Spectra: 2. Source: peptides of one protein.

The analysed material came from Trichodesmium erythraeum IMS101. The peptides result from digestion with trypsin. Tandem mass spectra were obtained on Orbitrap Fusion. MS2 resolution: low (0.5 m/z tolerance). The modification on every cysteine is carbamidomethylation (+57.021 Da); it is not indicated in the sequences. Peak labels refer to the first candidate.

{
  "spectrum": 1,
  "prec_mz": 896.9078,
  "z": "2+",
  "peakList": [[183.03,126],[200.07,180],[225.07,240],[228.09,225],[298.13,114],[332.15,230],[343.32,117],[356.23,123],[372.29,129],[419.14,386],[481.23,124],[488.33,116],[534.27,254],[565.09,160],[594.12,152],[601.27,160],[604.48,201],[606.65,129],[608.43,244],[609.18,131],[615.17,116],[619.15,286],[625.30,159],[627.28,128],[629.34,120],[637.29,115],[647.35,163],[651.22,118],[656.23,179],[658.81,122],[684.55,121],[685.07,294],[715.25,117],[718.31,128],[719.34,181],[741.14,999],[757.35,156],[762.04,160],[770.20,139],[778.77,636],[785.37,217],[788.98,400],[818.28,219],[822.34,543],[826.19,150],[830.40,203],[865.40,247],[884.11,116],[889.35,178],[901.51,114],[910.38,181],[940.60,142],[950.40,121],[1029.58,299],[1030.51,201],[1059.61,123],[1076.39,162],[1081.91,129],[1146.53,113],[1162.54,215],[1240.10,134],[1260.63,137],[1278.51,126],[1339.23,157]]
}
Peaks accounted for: 332.15 y3 +GQK, 419.14 y4 +S, 534.27 y5 +D, 647.35 y6 +L, 889.35 y8 +QN, 1162.54 y10 +SW, 228.09 b2 +NL, 718.31 b7, 1146.53 b10 +WQN, 298.13 b3-17, 200.07 a2
Sequences that fit:
* NLSNSDSWQNLDSGQK, 99%

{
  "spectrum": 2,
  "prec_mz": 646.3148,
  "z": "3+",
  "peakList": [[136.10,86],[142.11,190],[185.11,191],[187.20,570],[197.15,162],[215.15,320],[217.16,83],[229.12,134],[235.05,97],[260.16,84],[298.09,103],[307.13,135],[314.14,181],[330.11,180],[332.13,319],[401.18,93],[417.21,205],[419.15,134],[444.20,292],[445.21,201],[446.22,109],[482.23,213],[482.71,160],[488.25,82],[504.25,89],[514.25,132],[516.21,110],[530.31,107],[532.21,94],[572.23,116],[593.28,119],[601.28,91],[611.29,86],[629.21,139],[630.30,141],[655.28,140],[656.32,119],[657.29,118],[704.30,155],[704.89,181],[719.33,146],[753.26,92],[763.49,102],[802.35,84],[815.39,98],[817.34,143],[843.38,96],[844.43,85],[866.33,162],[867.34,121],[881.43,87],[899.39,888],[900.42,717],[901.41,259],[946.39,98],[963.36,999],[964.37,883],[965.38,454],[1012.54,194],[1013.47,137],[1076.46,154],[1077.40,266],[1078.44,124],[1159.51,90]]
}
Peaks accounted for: 307.13 y2 +CK, 444.20 y3 +H, 572.23 y4 +Q, 719.33 y5 +M(+15.99), 866.33 y6 +F, 963.36 y7 +P, 482.23 y7^2+, 1076.46 y8 +L, 704.30 y11^2+ +PSF, 215.15 b2 +IT, 530.31 b5 +LDS, 488.25 b9^2+, 946.39 y7-17, 197.15 b2-18, 843.38 b8-18, 187.20 a2
Sequences that fit:
* ITLDSPSFLPFM(+15.99)QHCK, 99%

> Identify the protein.
oligopeptidase A (Tery_4649, Q10VV5).

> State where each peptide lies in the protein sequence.
NLSNSDSWQNLDSGQK (118-133), ITLDSPSFLPFMQHCK (225-240).

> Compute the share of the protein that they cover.
Residue count: 32 covered of 701 total (5%).